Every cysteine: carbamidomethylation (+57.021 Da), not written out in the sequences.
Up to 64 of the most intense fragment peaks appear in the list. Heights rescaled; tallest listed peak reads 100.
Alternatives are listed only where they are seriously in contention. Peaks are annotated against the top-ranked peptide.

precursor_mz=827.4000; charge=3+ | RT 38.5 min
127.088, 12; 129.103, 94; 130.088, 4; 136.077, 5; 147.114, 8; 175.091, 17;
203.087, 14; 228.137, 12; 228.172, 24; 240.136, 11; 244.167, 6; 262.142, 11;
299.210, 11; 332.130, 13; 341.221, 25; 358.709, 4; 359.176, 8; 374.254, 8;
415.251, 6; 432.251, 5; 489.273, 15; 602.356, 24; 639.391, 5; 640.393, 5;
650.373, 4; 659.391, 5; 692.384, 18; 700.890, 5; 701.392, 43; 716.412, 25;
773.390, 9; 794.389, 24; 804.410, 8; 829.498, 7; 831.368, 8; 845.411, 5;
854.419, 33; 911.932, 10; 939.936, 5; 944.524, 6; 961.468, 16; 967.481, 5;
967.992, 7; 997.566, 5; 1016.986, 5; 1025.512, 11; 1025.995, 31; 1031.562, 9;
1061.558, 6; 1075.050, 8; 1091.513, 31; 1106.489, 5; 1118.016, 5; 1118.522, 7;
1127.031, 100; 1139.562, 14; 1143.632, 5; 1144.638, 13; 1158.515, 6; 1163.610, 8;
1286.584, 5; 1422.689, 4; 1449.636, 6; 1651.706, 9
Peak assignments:
129.103: y1-H2O
130.088: y1-NH3
136.077: immonium Y
147.114: y1
175.091: internal AM-CO
203.087: internal AM
228.137: internal IGG
228.172: b2
262.142: y2
299.210: b3
332.130: internal AME
341.221: internal IGGL
432.251: y4
489.273: y5
602.356: y6
773.390: b7
794.389: y21^3
804.410: y8
845.411: y15-H2O^2
854.419: y15^2
911.932: y16^2
939.936: b16^2
961.468: y17^2
967.481: y9
1016.986: y18-H2O^2
1025.995: y18^2
1091.513: y19^2
1118.016: y20-H2O^2
1118.522: y20-NH3^2
1127.031: y20^2
1422.689: y13
ID: VKAMEVDERPTEQYSDIGGLDK
Posterior probability: 0.90
Modifications: none | Molecular formula: C105H170N28O39S | Calculated monoisotopic mass: 2479.1901 Da | Error: -4.8 ppm | Protein's organism: Homo sapiens | Measured neutral mass: 2479.178 Da

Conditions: The analysed material came from Homo sapiens. Protein cleavage by trypsin. These are HCD spectra.